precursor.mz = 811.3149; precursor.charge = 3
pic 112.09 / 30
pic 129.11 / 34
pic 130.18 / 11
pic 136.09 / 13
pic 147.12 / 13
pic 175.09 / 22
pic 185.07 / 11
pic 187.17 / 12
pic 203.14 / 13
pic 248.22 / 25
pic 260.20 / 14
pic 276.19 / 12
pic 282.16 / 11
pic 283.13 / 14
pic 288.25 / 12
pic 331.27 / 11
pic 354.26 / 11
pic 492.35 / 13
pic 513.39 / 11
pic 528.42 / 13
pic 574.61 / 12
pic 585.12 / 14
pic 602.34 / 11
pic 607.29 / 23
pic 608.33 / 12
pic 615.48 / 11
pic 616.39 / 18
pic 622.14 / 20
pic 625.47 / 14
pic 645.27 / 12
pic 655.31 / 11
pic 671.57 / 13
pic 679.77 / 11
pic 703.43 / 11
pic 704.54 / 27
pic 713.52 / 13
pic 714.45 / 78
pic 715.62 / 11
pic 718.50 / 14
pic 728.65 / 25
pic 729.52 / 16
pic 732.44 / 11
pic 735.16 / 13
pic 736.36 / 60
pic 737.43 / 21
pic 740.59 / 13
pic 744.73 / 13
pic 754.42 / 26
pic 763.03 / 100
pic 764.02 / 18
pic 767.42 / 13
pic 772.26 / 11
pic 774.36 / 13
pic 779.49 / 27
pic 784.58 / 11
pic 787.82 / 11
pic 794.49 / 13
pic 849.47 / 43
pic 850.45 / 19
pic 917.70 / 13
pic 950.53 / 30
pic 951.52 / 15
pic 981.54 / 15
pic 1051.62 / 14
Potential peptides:
1) SDGVKESS[Phospho]ES[Phospho]TNTTIEDEDTK (possible)
2) SDGVKESS[Phospho]EST[Phospho]NTTIEDEDTK (unlikely)
3) SDGVKESSES[Phospho]T[Phospho]NTTIEDEDTK (unlikely)
4) SDGVKES[Phospho]SES[Phospho]TNTTIEDEDTK (unlikely)
Localization is not certain.
Observed mass: 2430.923 Da
Peak annotations for the leading candidate: y1 +K at 147.12, y2 +T at 248.22, y4 +ED at 492.35, y5 +D at 607.29, y6 +E at 736.36, y7 +I at 849.47, y8 +T at 950.53, y9 +T at 1051.62, b2 +SD at 203.14, b3 +G at 260.20, b6 +VKE at 616.39, b7 +S at 703.43, y1-H2O at 129.11, a2 at 175.09, a4 at 331.27, y5 iso1 at 608.33, y6 iso1 at 737.43, y7 iso1 at 850.45, y8 iso1 at 951.52

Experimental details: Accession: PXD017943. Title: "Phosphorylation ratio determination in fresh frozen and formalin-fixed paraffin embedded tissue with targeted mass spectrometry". The biological material was derived from Homo sapiens. Recorded for this sample: material: fresh frozen brain tissue; clinical group: normal brain. Mass spectrometer used: Orbitrap Fusion Lumos. MS2 resolution: low (0.5 m/z tolerance).